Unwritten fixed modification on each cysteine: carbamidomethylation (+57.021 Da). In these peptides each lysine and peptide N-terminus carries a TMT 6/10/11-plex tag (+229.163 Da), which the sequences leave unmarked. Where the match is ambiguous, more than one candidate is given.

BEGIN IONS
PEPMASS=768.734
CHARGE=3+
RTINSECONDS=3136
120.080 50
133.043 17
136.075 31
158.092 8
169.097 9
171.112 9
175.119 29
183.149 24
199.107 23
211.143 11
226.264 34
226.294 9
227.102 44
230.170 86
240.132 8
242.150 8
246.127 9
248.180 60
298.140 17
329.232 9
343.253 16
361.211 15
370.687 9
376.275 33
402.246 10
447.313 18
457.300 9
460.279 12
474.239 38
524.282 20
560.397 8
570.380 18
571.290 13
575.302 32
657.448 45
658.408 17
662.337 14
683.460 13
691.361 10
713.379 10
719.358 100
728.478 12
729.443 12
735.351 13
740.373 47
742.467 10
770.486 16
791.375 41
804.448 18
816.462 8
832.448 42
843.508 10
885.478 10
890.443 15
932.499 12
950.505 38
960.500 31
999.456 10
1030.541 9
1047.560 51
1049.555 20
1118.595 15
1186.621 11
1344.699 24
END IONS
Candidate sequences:
1. MVDSGIQPEAPPLPAAYYR 0.99
Modifications: only the fixed ones | Formula: C102[13C]4H163N24[15N]O30S | Backbone bonds with an ion: 12 of 18 | Organism: Homo sapiens | Order taken from the database: P8-E9, P12-L13, P14-Y18
Fragment ions:
  175.119 y1
  740.373 y6
  370.687 y6++
  950.505 y8
  1047.560 y9
  524.282 y9++
  1118.595 y10
  1344.699 y12
  361.211 b1
  460.279 b2
  575.302 b3
  662.337 b4
  719.358 b5
  832.448 b6
  960.500 b7
  158.092 y1-NH3
  1030.541 y9-NH3
  691.361 a5
  804.448 a6
  240.132 int PAA
  298.140 int PEA
  136.075 imm. Y
  230.170 whole tag

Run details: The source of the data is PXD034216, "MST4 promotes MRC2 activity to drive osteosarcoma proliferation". The specimen is from Homo sapiens. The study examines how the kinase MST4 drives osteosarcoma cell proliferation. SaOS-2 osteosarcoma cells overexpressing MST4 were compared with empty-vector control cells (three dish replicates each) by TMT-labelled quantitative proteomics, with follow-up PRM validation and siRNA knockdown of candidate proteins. Recorded for this sample: strain: SaOS-2; material: osteosarcoma cells; tmt mix: MST4 overexpression and empty vector control, three replicates each. Digestion: trypsin. The fragmentation method was HCD, and the measurements were made on Orbitrap Fusion.